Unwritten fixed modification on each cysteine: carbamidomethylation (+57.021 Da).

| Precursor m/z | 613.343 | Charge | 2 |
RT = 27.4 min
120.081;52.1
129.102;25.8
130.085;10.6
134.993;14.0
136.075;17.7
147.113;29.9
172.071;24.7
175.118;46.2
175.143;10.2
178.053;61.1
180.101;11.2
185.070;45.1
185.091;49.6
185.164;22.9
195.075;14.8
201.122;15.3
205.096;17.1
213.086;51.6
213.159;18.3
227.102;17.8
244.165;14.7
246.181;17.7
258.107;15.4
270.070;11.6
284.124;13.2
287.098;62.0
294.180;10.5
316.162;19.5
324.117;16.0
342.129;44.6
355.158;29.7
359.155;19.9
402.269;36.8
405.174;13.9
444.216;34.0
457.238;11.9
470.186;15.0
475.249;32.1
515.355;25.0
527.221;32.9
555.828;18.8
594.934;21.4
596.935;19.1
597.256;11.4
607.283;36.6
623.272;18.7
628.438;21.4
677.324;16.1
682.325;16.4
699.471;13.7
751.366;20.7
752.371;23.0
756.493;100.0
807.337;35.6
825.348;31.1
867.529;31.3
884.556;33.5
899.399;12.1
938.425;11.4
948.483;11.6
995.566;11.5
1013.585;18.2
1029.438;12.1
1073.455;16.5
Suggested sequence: DPEQGALLK(+27.99)VK (fairly confident)
Calculated mass: 1224.6714 Da
Explained intensity: 38%
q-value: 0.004
Observed mass: 1224.671 Da
Assignments: y7 at 756.493; b2 at 213.086; a2 at 185.091; b3 at 342.129; y3 at 402.269; y8 at 884.556; y8-NH3 at 867.529; y1 at 147.113; int PEQ at 355.158; y1-H2O at 129.102; y4 at 515.355; y5 at 628.438; y10++ at 555.828; y9 at 1013.585; y2 at 246.181; b3-H2O at 324.117; b4 at 470.186; b2-H2O at 195.075; y6 at 699.471; y1-NH3 at 130.085

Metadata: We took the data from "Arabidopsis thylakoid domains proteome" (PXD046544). The analysed material came from Arabidopsis thaliana. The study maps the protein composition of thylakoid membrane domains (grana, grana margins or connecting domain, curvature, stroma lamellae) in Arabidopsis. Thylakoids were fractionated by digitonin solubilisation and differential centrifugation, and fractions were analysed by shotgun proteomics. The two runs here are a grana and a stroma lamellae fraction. The sample: strain: Col-0; genotype: wild type; material: thylakoid grana fraction. For digestion, trypsin was used. The measurements used Q Exactive as the mass spectrometer and HCD for fragmentation.